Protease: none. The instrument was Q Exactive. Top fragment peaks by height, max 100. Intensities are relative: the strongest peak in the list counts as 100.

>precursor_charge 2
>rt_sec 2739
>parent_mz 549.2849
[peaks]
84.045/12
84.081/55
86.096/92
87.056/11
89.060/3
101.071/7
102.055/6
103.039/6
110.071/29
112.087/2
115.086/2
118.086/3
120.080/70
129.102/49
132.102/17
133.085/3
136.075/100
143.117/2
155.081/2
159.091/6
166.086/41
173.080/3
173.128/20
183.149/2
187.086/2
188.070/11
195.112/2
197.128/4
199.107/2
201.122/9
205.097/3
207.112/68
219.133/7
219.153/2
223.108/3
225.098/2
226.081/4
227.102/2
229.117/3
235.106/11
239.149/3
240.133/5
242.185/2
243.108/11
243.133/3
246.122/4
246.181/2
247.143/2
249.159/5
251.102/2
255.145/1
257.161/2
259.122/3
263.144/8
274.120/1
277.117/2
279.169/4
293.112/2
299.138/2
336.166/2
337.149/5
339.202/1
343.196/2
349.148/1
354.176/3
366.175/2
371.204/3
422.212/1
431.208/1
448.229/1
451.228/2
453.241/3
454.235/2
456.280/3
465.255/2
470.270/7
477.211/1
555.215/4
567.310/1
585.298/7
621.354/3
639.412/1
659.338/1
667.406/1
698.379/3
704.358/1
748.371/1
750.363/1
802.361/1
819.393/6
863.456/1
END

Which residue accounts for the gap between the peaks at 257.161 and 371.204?
That is a gap of 114.043, so it matches asparagine (N) (residue mass 114.043).

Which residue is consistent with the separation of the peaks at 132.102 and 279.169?
The difference is 147.067, which corresponds to phenylalanine (F), residue mass 147.068.

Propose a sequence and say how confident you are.
KQNVDYAFL [very strong, 99%]

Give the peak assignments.
132.102: y1+, 279.169: y2+, 257.161: b2+, 371.204: b3+, 470.270: b4+, 585.298: b5+, 819.393: b7+, 239.149: b2-H2O+, 240.133: b2-NH3+, 354.176: b3-NH3+, 453.241: b4-NH3+, 366.175: b6-NH3++, 802.361: b7-NH3+, 207.112: YA-CO internal, 235.106: YA internal, 243.108: QN internal, 84.045: imm Q-NH3, 84.081: imm K-NH3, 86.096: imm L/I, 87.056: imm N, 101.071: imm Q, 120.080: imm F, 136.075: imm Y

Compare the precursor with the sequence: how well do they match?
Since the calculated m/z is 549.2849, the error works out to -0.1 ppm.

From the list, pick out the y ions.
y1 and y2.

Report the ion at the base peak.
m/z 136.075 is assigned as imm Y, that is, the immonium ion of tyrosine.

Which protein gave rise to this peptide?
Alpha-1,3-mannosyl-glycoprotein 4-beta-N-acetylglucosaminyltransferase C (MGAT4C, Q9UBM8), residues 201 to 209.